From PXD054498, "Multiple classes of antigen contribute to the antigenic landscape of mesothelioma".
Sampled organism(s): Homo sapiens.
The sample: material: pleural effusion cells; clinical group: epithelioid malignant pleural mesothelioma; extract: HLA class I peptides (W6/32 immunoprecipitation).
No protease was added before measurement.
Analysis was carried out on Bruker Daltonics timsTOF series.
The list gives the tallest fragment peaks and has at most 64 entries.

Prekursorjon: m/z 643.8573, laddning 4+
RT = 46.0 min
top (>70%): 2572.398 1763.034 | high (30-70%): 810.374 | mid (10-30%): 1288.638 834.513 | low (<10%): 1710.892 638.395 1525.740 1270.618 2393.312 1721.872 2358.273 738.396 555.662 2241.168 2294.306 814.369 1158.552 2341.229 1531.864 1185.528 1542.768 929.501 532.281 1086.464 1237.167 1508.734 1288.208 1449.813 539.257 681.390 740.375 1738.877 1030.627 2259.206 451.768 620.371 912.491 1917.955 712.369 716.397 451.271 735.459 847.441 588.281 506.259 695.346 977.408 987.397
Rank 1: YDRLFDYRGRLSPVPVPRAVPV [0.90]
Modifications: none
Molecular formula: C119H186N34O30
Monoisotopic mass: 2571.4074 Da
Explained intensity: 77%
Cleavages seen: 8 of 21
Source protein: RNA-binding protein Raly (RALY, Q9UKM9)
Organism: Homo sapiens
Neutral mass: 2571.400 Da
Assignments:
532.281: internal DRLF
638.395: y6
695.346: b5
810.374: b6
834.513: y8
1030.627: y10
1525.740: b12-NH3
1542.768: b12
1710.892: a14
1721.872: b14-NH3
1738.877: b14
1763.034: y16
2241.168: b19-H2O
2259.206: b19
2294.306: y20
2341.229: b20-NH3
2358.273: b20
2572.398: precursor